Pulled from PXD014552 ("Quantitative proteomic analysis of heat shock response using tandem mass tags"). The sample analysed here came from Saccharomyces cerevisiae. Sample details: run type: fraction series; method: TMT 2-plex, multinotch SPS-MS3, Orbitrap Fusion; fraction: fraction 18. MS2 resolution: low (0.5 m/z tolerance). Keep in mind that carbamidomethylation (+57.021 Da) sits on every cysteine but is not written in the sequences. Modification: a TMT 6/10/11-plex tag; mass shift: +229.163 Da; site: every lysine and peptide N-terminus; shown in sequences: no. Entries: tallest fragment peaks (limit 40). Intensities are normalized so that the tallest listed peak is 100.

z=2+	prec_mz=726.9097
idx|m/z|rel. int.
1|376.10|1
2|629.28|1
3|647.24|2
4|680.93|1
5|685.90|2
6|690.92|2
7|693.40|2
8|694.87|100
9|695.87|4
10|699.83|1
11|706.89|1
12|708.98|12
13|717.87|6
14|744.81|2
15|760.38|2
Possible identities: none found
Precursor neutral mass: 1451.805 Da